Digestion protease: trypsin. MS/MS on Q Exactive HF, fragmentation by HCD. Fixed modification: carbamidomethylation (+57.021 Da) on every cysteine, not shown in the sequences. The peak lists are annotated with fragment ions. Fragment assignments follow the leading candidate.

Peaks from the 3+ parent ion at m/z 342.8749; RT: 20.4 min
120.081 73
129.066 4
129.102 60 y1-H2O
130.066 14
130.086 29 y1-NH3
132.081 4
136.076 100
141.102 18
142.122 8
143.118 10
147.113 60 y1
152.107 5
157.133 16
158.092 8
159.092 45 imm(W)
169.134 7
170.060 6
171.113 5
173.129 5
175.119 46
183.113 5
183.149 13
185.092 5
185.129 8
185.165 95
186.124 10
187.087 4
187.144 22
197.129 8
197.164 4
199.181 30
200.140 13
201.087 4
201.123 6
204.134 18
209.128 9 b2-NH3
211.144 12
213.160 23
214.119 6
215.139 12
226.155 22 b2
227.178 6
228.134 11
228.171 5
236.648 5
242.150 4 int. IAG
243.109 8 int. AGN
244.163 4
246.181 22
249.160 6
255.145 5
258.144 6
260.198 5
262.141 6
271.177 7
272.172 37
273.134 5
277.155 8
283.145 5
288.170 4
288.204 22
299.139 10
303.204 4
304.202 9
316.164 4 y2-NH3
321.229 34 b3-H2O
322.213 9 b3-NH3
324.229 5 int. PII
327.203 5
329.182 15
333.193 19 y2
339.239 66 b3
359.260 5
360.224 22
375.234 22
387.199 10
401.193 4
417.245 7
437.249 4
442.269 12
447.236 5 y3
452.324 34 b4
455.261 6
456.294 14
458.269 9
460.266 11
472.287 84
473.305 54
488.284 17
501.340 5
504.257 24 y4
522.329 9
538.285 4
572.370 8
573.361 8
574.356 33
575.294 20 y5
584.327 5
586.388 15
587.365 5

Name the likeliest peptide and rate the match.
KPIIAGNWK
Conf.: 99%

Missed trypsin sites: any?
No missed sites.

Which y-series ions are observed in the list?
y1, y2, y3, y4 and y5.